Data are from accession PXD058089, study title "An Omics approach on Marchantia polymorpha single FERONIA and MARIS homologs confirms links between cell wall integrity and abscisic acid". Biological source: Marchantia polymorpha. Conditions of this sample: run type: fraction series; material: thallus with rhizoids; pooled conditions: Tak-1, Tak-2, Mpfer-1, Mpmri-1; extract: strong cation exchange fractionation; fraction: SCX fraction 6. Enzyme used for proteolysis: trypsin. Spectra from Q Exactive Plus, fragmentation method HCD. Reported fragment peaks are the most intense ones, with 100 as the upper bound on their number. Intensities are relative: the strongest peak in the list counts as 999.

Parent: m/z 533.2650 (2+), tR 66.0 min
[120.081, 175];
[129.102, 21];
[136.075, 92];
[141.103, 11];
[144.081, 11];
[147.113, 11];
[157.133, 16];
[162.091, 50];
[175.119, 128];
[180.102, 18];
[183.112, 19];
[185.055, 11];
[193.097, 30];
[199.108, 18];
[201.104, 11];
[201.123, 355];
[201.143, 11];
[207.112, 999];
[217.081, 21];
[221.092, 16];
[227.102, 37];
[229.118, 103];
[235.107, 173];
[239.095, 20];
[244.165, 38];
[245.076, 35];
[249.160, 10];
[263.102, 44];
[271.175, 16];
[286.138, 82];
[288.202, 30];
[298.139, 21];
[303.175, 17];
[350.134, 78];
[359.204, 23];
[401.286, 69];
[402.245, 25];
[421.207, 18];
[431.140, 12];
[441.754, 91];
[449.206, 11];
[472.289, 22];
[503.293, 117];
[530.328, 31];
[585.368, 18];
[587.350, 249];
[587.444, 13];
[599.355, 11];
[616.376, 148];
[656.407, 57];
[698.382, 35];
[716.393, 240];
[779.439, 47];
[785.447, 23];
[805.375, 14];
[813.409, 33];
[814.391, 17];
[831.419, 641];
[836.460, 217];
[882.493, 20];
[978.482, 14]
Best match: SFDEGELLR
Conf.: 0.99
Modified residues: none | Calculated mass: 1064.5138 Da | Bond coverage: 8 of 8 | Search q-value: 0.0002 | Source protein: Glutamyl-tRNA(Gln) amidotransferase subunit A, chloroplastic/mitochondrial (GATA, A0A2R6X8W4) | Protein's organism: Marchantia polymorpha | Observed mass: 1064.515 Da | Residues the ladder does not order: none
Annotated peaks:
* 120.081 = imm(F)
* 175.119 = y1
* 207.112 = a2
* 217.081 = DE-CO internal
* 235.107 = b2
* 245.076 = DE internal
* 263.102 = FD internal
* 271.175 = y2-NH3
* 288.202 = y2
* 350.134 = b3
* 401.286 = y3
* 431.140 = DEGE internal
* 530.328 = y4
* 587.350 = y5
* 698.382 = y6-H2O
* 716.393 = y6
* 813.409 = y7-H2O
* 814.391 = y7-NH3
* 831.419 = y7
* 978.482 = y8
Apparently also in the isolation window: DLGYLTVQR (2+), giving b2 229.118, b3 286.138, y2 303.175, y3 402.245, b4 449.206, y4 503.293, y5 616.376, y6 779.439, y7 836.460